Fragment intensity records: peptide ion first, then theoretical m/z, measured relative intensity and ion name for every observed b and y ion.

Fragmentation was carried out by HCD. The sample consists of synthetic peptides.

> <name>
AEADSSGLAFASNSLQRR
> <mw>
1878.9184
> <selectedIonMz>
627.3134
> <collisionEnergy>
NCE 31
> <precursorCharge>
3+
          Mass    rel_int (%)          label
--------------------------------------------
       175.119              3             y1
       201.087             39             b2
       272.124              4             b3
       387.151              1             b4
       466.257              2           y8++
       539.791              4           y9++
       575.310             10          y10++
       631.852              5          y11++
       660.363             21          y12++
       703.879             23          y13++
       747.395             54          y14++
       804.908             41          y15++
       840.427            100          y16++
       904.948              4          y17++
$$$$

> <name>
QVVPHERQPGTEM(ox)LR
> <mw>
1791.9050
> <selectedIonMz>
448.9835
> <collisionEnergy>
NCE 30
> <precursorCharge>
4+
          Mass    rel_int (%)          label
--------------------------------------------
       175.119             30             y1
       218.123              2           y3++
       228.134              3             b2
       288.203             37             y2
       333.168              2           y5++
       410.205             13           y7++
       435.238             39             y3
       489.577            100         y12+++
       522.600             11         y13+++
       552.285             17           y9++
       564.281             27             y4
       616.806             62          y10++
       665.329             19             y5
       685.336             51          y11++
       722.350              9             y6
       733.862             56          y12++
       819.403             10             y7
$$$$

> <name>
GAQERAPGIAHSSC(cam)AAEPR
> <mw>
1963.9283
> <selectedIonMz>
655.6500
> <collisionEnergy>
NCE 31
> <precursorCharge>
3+
          Mass    rel_int (%)          label
--------------------------------------------
       129.066              2             b2
       175.119              9             y1
       272.172            100             y2
       384.193              5           b8++
       401.214              4             y3
       440.735              6           b9++
       472.251              6             y4
       476.254              7          b10++
       507.725             40           y9++
       542.268              5             b5
       543.243              9          y10++
       544.783             29          b11++
       588.299             36          b12++
       613.305             11             b6
       631.815              9          b13++
       676.822              8          y13++
       703.319             23             y6
       711.831             11          b14++
       712.341             10          y14++
       747.349             12          b15++
       767.379             21             b8
       782.868             19          b16++
       790.351             48             y7
       847.389             69          b17++
       854.913              6          y16++
       877.383             90             y8
       880.464             34             b9
       951.501             86            b10
      1014.442             24             y9
      1085.479              8            y10
      1088.560              4            b11
$$$$

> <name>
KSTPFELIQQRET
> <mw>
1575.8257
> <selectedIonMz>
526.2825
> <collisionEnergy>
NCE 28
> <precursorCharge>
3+
          Mass    rel_int (%)          label
--------------------------------------------
       120.066             21             y1
       216.134              1             b2
       317.182              5             b3
       331.167             10           y5++
       345.676              9           b6++
       387.709              9           y6++
       402.219              9           b7++
       405.209             12             y3
       414.235              5             b4
       444.251              3           y7++
       533.268             42             y4
       561.303             10             b5
       630.833              2          y10++
       661.326            100             y5
       664.870              8          b11++
       681.357              4          y11++
       690.346             65             b6
       729.391              9          b12++
       774.410             31             y6
       803.430             65             b7
       887.495              7             y7
       916.514              9             b8
$$$$